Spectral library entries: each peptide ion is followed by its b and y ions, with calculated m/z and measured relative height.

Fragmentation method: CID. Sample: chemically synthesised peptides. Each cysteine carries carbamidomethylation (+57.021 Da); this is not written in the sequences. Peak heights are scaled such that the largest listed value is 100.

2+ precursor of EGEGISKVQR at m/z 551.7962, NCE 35
175.119/10 y1
187.071/5 b2
303.178/15 y2
309.190/5 y5^2+
394.243/55 y7^2+
402.246/30 y3
458.764/25 y8^2+
487.275/60 y9^2+
530.341/25 y4
617.373/100 y5
730.457/5 y6
787.478/20 y7
928.473/5 b9

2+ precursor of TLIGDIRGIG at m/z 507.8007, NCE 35
189.123/1 y2
215.139/56 b2
246.145/2 y3
328.223/22 b3
385.245/8 b4
400.735/60 y8^2+
402.246/8 y4
413.743/5 b8^2+
457.277/4 y9^2+
470.285/58 b9^2+
500.271/6 b5
515.330/10 y5
613.356/3 b6
630.357/11 y6
687.378/74 y7
769.457/7 b7
800.462/100 y8
826.478/7 b8

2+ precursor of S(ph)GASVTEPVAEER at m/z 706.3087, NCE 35
225.027/1 b2
296.064/22 b3
304.162/9 y2
383.096/4 b4
433.204/9 y3
482.165/9 b5
504.241/16 y4
558.780/4 y10^2+
583.212/5 b6
594.299/2 y11^2+
603.310/1 y5
622.810/2 y12^2+
700.362/34 y6
829.405/21 y7
908.376/3 b9
930.453/100 y8
979.413/3 b10
1029.521/9 y9
1108.456/4 b11
1116.553/23 y10
1237.498/1 b12

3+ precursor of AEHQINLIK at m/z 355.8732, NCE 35
147.113/20 y1
169.577/4 b3^2+
187.144/6 y3^2+
201.087/12 b2
233.606/6 b4^2+
244.166/10 y4^2+
260.197/33 y2
290.148/12 b5^2+
300.708/10 y5^2+
338.146/100 b3
347.169/100 b6^2+
364.737/4 y6^2+
373.281/75 y3
403.711/16 b7^2+
433.266/57 y7^2+
460.253/8 b8^2+
466.204/20 b4
487.324/90 y4
497.788/43 y8^2+
579.289/24 b5
600.408/4 y5
693.331/8 b6
806.416/6 b7

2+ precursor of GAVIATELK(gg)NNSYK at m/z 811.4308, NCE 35
310.176/17 y2
341.218/13 b4
397.208/26 y3
412.255/16 b5
490.762/5 y7^2+
499.287/4 b9^2+
511.251/32 y4
513.303/9 b6
555.283/8 y8^2+
556.309/1 b10^2+
605.807/6 y9^2+
613.330/3 b11^2+
625.294/100 y5
641.325/23 y10^2+
642.346/19 b7
656.846/10 b12^2+
697.867/68 y11^2+
738.378/16 b13^2+
747.402/43 y12^2+
755.430/44 b8
782.920/21 y13^2+
867.432/77 y6
980.516/64 y7
997.568/45 b9
1109.559/45 y8
1111.611/15 b10
1210.606/71 y9
1225.654/21 b11
1281.643/56 y10
1312.686/17 b12
1394.727/6 y11
1475.749/23 b13
1493.796/5 y12

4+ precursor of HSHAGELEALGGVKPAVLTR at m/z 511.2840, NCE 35
245.611/4 b5^2+
276.167/1 y2
310.133/8 b6^2+
314.203/3 y9^3+
328.708/13 y6^2+
362.157/3 b3
366.675/17 b7^2+
368.181/2 b11^3+
370.905/6 y11^3+
389.251/3 y3
392.756/5 y7^2+
431.196/30 b8^2+
433.194/4 b4
442.290/2 y8^2+
462.909/2 b14^3+
466.715/54 b9^2+
470.801/20 y9^2+
475.293/11 y14^3+
488.319/5 y4
490.216/8 b5
495.260/9 b15^3+
499.311/100 y10^2+
523.257/17 b10^2+
551.767/14 b11^2+
555.853/34 y11^2+
559.356/6 y5
560.993/2 y17^3+
580.278/11 b12^2+
589.656/5 b18^3+
591.372/37 y12^2+
606.679/3 y18^3+
619.258/9 b6
623.339/2 b19^3+
635.690/3 y19^3+
656.409/60 y6
693.860/8 b14^2+
712.435/11 y14^2+
732.342/3 b7
776.956/5 y15^2+
805.467/5 y16^2+
840.986/2 y17^2+
861.385/3 b8
883.572/1 y8
932.422/3 b9

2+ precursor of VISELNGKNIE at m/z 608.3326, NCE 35
213.160/11 b2
261.145/13 y2
300.192/5 b3
375.187/5 y3
429.234/15 b4
458.740/3 y8^2+
478.264/31 b9^2+
502.256/26 y9^2+
503.282/13 y4
534.806/100 b10^2+
542.318/71 b5
558.798/10 y10^2+
560.304/56 y5
656.361/48 b6
674.347/48 y6
713.383/7 b7
787.431/30 y7
841.478/20 b8
916.473/10 y8
955.521/75 b9
1003.505/79 y9
1068.605/80 b10

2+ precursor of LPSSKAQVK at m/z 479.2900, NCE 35
211.144/6 b2
246.181/4 y2
298.176/3 b3
330.706/4 y6^2+
356.703/4 b7^2+
374.240/19 y3
385.208/3 b4
422.748/100 y8^2+
445.277/9 y4
513.303/4 b5
584.340/1 b6
660.404/6 y6
712.399/5 b7
747.436/26 y7
811.467/15 b8
844.489/6 y8

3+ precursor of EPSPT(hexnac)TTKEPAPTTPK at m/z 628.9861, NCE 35
227.103/3 b2
244.166/5 y2
272.160/13 y5^2+
345.213/2 y3
356.205/77 y7^2+
420.727/3 y8^2+
484.774/6 y9^2+
535.298/6 y10^2+
543.314/47 y5
585.822/26 y11^2+
587.777/6 b9^2+
614.351/8 y6
711.404/100 y7
715.314/1 b5
720.349/2 b12^2+
737.885/4 y12^2+
770.872/2 b13^2+
786.412/46 y13^2+
821.396/8 b14^2+
829.928/24 y14^2+
840.446/26 y8
968.541/1 y9
1045.505/1 b8

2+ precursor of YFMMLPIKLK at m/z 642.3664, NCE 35
260.197/3 y2
311.139/38 b2
388.292/3 y3
421.780/2 y7^2+
442.180/27 b3
487.300/47 y8^2+
501.376/2 y4
560.835/29 y9^2+
573.220/10 b4
598.429/100 y5
686.304/16 b5
711.513/51 y6
783.357/2 b6
842.553/60 y7
896.441/3 b7
973.594/98 y8
1024.536/2 b8
1120.662/4 y9
1137.620/14 b9

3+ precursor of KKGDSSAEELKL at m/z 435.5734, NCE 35
129.102/11 b2^2+
132.102/7 y1
215.126/4 b4^2+
251.665/7 y4^2+
257.197/4 b2
260.197/24 y2
302.158/9 b6^2+
314.219/7 b3
316.187/11 y5^2+
337.677/26 b7^2+
351.705/22 y6^2+
373.281/39 y3
395.221/9 y7^2+
402.198/43 b8^2+
429.246/24 b4
466.720/35 b9^2+
496.251/13 y9^2+
502.324/52 y4
516.278/15 b5
523.262/39 b10^2+
524.761/26 y10^2+
587.309/100 b11^2+
588.809/30 y11^2+
603.310/22 b6
631.366/57 y5
674.347/13 b7
702.403/20 y6
803.389/2 b8
1045.516/4 b10

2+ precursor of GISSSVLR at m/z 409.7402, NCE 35
171.113/25 b2
175.119/5 y1
258.145/7 b3
288.203/6 y2
324.687/7 y6^2+
345.177/4 b4
381.229/7 y7^2+
387.271/11 y3
432.209/3 b5
474.303/8 y4
531.277/4 b6
561.336/13 y5
644.361/5 b7
648.367/100 y6